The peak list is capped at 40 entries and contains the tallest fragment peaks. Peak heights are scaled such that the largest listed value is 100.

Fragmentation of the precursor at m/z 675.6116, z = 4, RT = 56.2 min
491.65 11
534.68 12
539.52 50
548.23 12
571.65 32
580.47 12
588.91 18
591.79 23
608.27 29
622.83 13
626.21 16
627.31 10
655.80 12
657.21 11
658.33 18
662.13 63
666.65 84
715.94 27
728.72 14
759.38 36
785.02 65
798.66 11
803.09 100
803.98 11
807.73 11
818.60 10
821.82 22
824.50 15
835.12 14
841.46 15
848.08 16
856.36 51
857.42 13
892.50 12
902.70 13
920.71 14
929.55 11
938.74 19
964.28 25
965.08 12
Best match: TPPGIASTVASLSSVSSAVATPASYHLK, fairly confident
Formula: C119H195N31O40
Bond coverage: 7 of 27
Observed mass: 2698.417 Da
Order taken from the database: T1-V9, A10-L12, S14-V15, S17-A18, V19-A20, T21-K28
Marked peaks: 666.65 y13^2+ | 728.72 b16^2+ | 759.38 y15^2+ | 803.09 y16^2+ | 807.73 b18^2+ | 824.50 b9 | 892.50 b20^2+ | 938.74 y19^2+

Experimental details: Species sampled: Mus musculus. Conditions of this sample: run type: fraction series; material: testis; extract: phosphopeptides, SCX-IMAC enrichment; fraction: 9. Protein digestion was performed with trypsin. MS/MS on LTQ Orbitrap, fragmentation by CID. Expect fragment mass errors of up to 0.5 m/z.